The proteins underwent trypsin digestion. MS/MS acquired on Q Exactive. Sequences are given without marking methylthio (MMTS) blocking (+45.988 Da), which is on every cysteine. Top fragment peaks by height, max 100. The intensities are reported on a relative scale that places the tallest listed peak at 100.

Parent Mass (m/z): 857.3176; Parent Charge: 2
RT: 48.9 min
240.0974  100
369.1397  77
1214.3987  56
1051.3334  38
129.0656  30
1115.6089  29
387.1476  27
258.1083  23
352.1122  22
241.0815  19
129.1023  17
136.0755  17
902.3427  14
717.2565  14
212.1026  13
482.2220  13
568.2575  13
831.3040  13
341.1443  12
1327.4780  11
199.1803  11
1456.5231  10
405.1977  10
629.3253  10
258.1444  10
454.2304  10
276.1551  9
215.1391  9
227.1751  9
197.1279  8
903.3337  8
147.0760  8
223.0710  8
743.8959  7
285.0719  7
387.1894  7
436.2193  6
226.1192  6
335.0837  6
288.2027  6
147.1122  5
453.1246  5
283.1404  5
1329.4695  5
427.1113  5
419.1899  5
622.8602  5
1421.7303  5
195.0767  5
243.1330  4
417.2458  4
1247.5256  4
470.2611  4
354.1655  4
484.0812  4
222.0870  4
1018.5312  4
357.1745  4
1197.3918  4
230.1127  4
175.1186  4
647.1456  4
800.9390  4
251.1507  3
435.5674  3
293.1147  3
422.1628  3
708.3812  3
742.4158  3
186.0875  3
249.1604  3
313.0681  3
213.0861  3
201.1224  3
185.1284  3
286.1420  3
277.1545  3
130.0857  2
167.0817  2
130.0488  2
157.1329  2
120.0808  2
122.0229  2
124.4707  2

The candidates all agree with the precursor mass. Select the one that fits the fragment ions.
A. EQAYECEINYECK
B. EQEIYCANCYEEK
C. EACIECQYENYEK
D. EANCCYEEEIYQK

B, peptide EQEIYCANCYEEK. Matched b and y ions: 3 for A, 13 for B, 2 for C and 2 for D.

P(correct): 99%
Fragment annotation:
y1-H2O: 129.1023
y1-NH3: 130.0857
imm. Y: 136.0755
y1: 147.1122
AN internal: 186.0875
EI-CO internal: 215.1391
a2: 230.1127
b2-H2O: 240.0974
b2-NH3: 241.0815
EI internal: 243.1330
IY-CO internal: 249.1604
b2: 258.1083
y2-H2O: 258.1444
y2: 276.1551
IY internal: 277.1545
YC-CO internal: 285.0719
YE internal: 293.1147
YC internal: 313.0681
CAN internal: 335.0837
b3-H2O: 369.1397
b3: 387.1476
y3-H2O: 387.1894
y3: 405.1977
NCY internal: 427.1113
b4-H2O: 482.2220
CANC internal: 484.0812
y4: 568.2575
y5: 717.2565
y6: 831.3040
y7: 902.3427
y8: 1051.3334
y9: 1214.3987
y10: 1327.4780
y11: 1456.5231
Probable co-eluting peptide: ILAGDKPYILPDELR/2 at m/z 856.98, with y1 175.1186, b2 227.1751, y2 288.2027, y3 417.2458, b5 470.2611, y5 629.3253, y9 1115.6089